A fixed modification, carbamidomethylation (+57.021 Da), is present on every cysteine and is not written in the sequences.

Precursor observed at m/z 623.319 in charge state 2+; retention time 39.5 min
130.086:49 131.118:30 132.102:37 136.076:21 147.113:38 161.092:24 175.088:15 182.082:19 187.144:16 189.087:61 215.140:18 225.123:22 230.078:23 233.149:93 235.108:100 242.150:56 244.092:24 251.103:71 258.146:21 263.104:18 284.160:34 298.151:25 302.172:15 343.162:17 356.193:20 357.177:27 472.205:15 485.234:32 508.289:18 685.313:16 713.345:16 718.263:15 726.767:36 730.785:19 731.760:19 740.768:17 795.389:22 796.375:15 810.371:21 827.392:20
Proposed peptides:
1. LQNELDNVSTL [99%]
PTMs: none
Chemical formula: C52H88N14O21
Calculated mass: 1244.6248 Da
Share of listed intensity explained: 35%
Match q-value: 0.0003
Measured neutral mass: 1244.623 Da
Ion assignments: [(132.102, "y1"), (215.140, "y2-H2O"), (225.123, "b2-NH3"), (233.149, "y2"), (242.150, "b2"), (302.172, "y3-H2O"), (343.162, "LDN internal"), (356.193, "b3"), (357.177, "NEL internal"), (472.205, "NELD internal"), (485.234, "b4"), (713.345, "b6"), (810.371, "b7-NH3"), (827.392, "b7")]

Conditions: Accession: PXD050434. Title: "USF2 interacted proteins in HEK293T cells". Sample organism: Homo sapiens. The sample: strain: HEK293T; material: cells; genotype: overexpression of GFP-USF2; treatment: GFP-Trap pull-down (bait GFP-USF2); extract: GFP-Trap eluate. Enzymatic digestion was performed using trypsin. The mass spectrometer used was Orbitrap Exploris 240, with HCD as the fragmentation method.